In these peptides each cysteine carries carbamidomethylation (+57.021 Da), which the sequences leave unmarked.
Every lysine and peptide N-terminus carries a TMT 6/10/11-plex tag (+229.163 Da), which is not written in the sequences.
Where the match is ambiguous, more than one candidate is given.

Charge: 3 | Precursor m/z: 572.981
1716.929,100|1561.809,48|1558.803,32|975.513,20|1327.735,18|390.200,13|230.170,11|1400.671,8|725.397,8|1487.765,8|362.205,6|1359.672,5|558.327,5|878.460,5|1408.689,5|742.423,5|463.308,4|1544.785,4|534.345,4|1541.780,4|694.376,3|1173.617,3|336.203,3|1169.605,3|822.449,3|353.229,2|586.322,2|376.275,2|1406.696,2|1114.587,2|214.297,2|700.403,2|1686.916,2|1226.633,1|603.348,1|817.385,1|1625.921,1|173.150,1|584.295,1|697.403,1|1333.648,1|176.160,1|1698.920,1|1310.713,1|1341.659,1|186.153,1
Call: CPVRPPSCASK
Certainty: 99%
Mods: only the fixed ones
Elemental formula: C67[13C]8H127N19[15N]2O20S2
Bond coverage: 8 of 10
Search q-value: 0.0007
Neutral mass: 1715.921 Da
Order not fixed by the main ion series: P2-V3, P6-S7
Assigned peaks: tag ion (230.170), internal-PVR (353.229), a(1) (362.205), y(1) (376.275), b(1) (390.200), y(2) (463.308), y(3) (534.345), a(3) (558.327), b(3) (586.322), y(4) (694.376), b(4)-NH3 (725.397), b(4) (742.423), b(5)-NH3 (822.449), y(6) (878.460), y(7) (975.513), y(8)-NH3 (1114.587), y(10)-NH3 (1310.713), y(10) (1327.735), b(10) (1341.659), prec (1716.929)

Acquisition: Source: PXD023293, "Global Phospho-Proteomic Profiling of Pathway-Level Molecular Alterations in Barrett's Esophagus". Derived from Homo sapiens. The sample: material: esophageal biopsy; multiplexed: Barrett's esophagus, paired adjacent normal and non-Barrett's control biopsies. Proteins were digested with trypsin. Recorded on Q Exactive HF-X. These are deconvoluted peaks, so an ion of higher charge, the precursor included, can appear at its 1+ m/z.